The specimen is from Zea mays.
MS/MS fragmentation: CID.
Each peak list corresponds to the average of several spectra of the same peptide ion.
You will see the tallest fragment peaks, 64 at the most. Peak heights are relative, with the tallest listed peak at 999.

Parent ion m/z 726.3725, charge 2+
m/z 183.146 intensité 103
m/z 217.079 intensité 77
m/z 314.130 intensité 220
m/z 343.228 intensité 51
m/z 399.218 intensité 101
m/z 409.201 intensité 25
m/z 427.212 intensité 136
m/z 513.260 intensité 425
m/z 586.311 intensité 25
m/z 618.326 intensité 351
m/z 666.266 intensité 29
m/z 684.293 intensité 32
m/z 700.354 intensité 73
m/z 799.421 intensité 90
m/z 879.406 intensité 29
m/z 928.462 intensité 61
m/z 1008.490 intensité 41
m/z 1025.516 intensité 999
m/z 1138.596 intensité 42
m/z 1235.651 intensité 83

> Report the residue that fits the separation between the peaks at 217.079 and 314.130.
The distance between the peaks is 97.051, which fits the residue mass of proline (P), 97.053.

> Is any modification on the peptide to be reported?
No.

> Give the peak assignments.
343.228 is y3+, 586.311 is y5+, 700.354 is y6+, 799.421 is y7+, 928.462 is y8+, 1025.516 is y9+, 513.260 is y9++, 1138.596 is y10+, 1235.651 is y11+, 618.326 is y11++, 217.079 is b2+, 314.130 is b3+, 427.212 is b4+, 1008.490 is y9-NH3+, 409.201 is b4-H2O+, 399.218 is a4+

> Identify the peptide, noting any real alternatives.
SEPIPEVNNEPVK (99%)

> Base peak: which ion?
m/z 1025.516 is due to y9+, that is, the last 9 residues (PEVNNEPVK), charge 1+.

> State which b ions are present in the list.
b2, b3 and b4.